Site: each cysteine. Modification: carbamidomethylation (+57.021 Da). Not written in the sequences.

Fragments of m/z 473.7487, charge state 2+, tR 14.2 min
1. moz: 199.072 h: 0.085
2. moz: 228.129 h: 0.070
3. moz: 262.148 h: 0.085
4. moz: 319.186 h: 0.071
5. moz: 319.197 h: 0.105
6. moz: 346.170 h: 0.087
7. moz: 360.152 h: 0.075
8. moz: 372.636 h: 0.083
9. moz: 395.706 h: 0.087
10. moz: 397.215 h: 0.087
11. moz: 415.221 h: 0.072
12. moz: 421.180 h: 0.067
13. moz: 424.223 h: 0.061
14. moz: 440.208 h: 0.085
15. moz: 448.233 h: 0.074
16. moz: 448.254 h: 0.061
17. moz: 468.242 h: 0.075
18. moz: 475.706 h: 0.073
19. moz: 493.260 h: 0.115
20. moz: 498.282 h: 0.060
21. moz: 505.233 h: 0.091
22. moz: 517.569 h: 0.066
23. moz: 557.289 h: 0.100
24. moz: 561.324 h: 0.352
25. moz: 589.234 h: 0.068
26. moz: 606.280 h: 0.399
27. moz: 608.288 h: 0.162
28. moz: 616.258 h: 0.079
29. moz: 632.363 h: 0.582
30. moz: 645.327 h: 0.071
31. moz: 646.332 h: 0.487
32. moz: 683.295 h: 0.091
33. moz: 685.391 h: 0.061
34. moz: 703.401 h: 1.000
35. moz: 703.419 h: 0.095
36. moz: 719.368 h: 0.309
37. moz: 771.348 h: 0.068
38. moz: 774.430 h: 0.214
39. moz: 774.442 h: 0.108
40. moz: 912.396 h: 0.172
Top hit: GDAAALETAK - probable
Mods: none; Precursor error: +6.5 ppm; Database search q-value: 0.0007; Protein: Aerobic-type carbon monoxide dehydrogenase, large subunit CoxL (CCNA_00021, A0A0H3C4A2); Species: Caulobacter vibrioides; Observed mass: 945.483 Da; Order not fixed by the main ion series: G1-D2, T8-K10
Annotation:
y3 319.197
int ALET 415.221
y4 448.233
y5 561.324
y6 632.363
y7-H2O 685.391
y7 703.401
y8 774.430

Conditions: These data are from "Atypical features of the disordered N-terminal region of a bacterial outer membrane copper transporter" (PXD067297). The sample was prepared from Caulobacter vibrioides NA1000. Conditions of this sample: strain: NA1000; medium: PYE. Digestion was done with trypsin. Acquisition was done on timsTOF Pro.